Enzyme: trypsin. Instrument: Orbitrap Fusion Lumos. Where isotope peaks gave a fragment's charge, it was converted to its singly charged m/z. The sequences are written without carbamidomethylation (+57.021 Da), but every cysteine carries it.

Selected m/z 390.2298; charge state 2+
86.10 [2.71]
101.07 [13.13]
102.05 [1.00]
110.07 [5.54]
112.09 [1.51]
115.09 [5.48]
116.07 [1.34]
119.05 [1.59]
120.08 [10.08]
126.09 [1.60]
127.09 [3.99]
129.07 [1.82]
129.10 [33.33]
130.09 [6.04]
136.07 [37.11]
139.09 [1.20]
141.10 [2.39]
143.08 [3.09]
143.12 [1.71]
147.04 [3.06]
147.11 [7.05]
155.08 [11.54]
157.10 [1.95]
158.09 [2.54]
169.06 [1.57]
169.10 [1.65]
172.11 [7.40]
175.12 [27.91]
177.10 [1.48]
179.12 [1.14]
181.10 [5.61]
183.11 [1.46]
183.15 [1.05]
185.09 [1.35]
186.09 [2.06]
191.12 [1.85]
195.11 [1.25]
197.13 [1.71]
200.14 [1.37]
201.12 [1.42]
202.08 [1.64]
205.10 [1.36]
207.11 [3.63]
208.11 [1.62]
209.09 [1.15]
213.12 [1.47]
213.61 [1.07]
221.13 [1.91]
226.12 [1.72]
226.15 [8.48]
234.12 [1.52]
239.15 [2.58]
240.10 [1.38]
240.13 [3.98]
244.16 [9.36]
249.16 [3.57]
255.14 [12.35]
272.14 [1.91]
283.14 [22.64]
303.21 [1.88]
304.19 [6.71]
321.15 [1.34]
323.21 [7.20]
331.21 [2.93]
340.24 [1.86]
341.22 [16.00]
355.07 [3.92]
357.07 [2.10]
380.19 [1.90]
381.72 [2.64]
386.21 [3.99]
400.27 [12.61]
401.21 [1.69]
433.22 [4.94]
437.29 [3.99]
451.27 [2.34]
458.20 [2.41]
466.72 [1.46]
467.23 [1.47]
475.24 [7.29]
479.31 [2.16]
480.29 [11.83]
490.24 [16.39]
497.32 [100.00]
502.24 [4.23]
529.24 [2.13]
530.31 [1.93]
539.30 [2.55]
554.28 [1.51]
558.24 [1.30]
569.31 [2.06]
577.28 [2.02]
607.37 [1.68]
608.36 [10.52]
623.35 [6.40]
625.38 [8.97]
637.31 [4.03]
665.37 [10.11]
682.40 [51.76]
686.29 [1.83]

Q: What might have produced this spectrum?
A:
  PGQPPKR, confident, 99%

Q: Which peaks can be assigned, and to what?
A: y4 (497.32), y6 (682.40), y1 (175.12), b3 (283.14), Q immonium (101.07), y3 (400.27), a3 (255.14), y4-NH3 (480.29), b2 (155.08), y5-NH3 (608.36), y6-NH3 (665.37), y5 (625.38), internal PK (226.15), internal PPK (323.21), a2 (127.09), y4^2+ (249.16), parent-NH3^2+ (381.72), y1-NH3 (158.09), internal QPPK (451.27), y4-H2O (479.31), internal GQ (186.09), b4 (380.19), y2 (303.21), internal QP (226.12), R-NH3 immonium (112.09), internal PP (195.11)

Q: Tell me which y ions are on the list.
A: y1, y2, y3, y4, y5 and y6.

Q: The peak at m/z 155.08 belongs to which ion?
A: The signal at m/z 155.08 corresponds to b2, namely the first 2 residues (PG), charge 1+.

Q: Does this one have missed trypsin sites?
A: Yes; the enzyme missed 1, after K6.

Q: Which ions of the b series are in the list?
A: b2, b3 and b4.